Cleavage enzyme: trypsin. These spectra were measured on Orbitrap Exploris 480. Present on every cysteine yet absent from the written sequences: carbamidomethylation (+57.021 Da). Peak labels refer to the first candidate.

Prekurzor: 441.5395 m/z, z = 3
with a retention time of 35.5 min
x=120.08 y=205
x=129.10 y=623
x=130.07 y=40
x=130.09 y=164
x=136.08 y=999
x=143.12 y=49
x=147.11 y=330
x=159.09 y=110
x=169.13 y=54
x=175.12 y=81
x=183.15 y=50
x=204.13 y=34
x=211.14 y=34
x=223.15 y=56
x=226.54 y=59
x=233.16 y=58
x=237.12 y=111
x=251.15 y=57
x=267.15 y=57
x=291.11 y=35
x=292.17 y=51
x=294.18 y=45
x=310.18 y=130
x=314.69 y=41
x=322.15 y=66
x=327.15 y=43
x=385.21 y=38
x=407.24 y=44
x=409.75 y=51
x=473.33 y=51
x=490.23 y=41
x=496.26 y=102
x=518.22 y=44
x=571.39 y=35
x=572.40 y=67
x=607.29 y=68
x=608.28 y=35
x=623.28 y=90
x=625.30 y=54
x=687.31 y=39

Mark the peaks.
136.08 (Y immonium), 129.10 (y1-H2O), 147.11 (y1), 130.09 (y1-NH3), 310.18 (y2), 159.09 (W immonium), 496.26 (y3), 607.29 (y4-H2O), 625.30 (y4), 292.17 (b2), 518.22 (b4-NH3)

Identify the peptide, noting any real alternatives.
YKENYEWYK (99%)